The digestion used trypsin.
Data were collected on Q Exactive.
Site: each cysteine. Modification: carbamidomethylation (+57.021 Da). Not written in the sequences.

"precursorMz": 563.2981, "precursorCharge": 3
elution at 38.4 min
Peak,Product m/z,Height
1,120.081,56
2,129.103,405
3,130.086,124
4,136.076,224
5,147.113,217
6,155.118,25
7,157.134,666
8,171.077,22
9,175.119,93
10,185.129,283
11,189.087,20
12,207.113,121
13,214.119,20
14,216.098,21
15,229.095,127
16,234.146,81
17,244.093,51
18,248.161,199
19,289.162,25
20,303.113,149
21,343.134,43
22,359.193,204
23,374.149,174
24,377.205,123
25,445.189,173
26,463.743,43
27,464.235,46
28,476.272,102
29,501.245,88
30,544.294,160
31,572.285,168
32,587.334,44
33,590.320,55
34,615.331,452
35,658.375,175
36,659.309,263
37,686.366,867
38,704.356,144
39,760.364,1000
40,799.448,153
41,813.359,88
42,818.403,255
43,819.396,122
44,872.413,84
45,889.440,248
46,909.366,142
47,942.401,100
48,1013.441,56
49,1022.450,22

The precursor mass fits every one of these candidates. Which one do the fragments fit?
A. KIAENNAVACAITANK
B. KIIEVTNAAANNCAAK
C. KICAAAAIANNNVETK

Answer: C
b and y ions matched in the spectrum: 1 for A, 1 for B and 12 for C.

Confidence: near certain, 99%
Assignments: 129.103 (y1-H2O+) | 130.086 (y1-NH3+) | 147.113 (y1+) | 214.119 (internal AAA) | 248.161 (y2+) | 303.113 (internal CAA) | 359.193 (y3-H2O+) | 374.149 (internal CAAA) | 377.205 (y3+) | 476.272 (y4+) | 544.294 (b5+) | 587.334 (a6+) | 590.320 (y5+) | 615.331 (b6+) | 658.375 (a7+) | 686.366 (b7+) | 704.356 (y6+) | 799.448 (b8+) | 818.403 (y7+) | 872.413 (y8-NH3+) | 889.440 (y8+)